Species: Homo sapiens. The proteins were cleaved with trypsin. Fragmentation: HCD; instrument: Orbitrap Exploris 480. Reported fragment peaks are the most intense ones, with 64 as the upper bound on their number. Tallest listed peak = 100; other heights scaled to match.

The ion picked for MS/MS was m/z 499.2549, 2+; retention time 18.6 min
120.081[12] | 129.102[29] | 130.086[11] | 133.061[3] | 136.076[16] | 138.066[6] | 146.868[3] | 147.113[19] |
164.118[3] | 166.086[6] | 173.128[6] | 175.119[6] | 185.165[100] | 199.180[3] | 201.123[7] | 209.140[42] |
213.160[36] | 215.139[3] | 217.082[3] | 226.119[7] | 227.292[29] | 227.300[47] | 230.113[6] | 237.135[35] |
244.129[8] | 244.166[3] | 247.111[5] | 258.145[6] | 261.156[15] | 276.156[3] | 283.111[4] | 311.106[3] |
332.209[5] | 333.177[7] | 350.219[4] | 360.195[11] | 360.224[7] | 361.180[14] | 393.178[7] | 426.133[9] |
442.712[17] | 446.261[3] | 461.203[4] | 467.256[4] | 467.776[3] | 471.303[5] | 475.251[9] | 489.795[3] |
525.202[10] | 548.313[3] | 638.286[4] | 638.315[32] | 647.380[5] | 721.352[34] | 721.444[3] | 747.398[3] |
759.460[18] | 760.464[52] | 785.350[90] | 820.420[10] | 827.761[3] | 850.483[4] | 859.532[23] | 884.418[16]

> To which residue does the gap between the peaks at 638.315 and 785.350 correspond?
Gap of 147.035 observed, consistent with residue mass 147.035 for methionine (M) with oxidation.

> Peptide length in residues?
8 residues.

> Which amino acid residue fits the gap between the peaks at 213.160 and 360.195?
Peak-to-peak difference 147.035; matches methionine (M) with oxidation, residue mass 147.035.

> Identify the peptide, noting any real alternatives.
LVM[+15.9949]EFQSK (confidence 0.90)

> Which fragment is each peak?
120.081 immonium F, 129.102 y1-H2O, 130.086 y1-NH3, 147.113 y1, 185.165 a2, 213.160 b2, 360.195 b3, 361.180 y6-CH4SO++, 393.178 y6++, 442.712 y7++, 467.256 precursor-CH4SO++, 638.315 y5, 721.352 y6-CH4SO, 785.350 y6, 820.420 y7-CH4SO, 884.418 y7
Probably mixed in: HVLVTLGEK/2 at m/z 498.30, with 237.135 b2, 276.156 y2, 333.177 y3, 350.219 b3, 446.261 y4, 759.460 y7